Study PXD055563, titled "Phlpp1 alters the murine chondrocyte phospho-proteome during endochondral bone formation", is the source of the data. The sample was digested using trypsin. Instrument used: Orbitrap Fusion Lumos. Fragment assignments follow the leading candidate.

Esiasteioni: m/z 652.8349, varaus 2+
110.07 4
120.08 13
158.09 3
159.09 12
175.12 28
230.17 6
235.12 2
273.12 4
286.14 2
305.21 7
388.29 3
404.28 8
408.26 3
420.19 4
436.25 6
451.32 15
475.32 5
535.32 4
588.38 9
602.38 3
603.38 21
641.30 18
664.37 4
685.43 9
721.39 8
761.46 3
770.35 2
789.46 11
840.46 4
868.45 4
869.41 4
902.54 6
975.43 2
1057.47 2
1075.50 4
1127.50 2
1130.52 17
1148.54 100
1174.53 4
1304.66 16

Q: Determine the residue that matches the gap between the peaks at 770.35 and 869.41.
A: Difference 99.06, in line with valine (V) (residue mass 99.07).

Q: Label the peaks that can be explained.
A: 175.12 is y1; 641.30 is y5; 1304.66 is prec; 120.08 is F immonium; 721.39 is b4; 305.21 is tag ion; 436.25 is b1; 273.12 is y2-NH3; 420.19 is y3-NH3; 535.32 is b2; 868.45 is b5; 869.41 is y7; 840.46 is a5; 664.37 is b3; 158.09 is y1-NH3; 408.26 is a1; 770.35 is y6; 286.14 is internal VEG

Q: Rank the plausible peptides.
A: (tmtpro)-MVEGFFDR
Certainty: almost certain, 99%
Apparently also in the isolation window: (tmtpro)-VAQWLIQEPHK(tmtpro), 3+, precursor 653.06. Ions: 451.32 is y1; 475.32 is b2; 588.38 is y2; 603.38 is b3; 685.43 is y3; 789.46 is b4; 902.54 is b5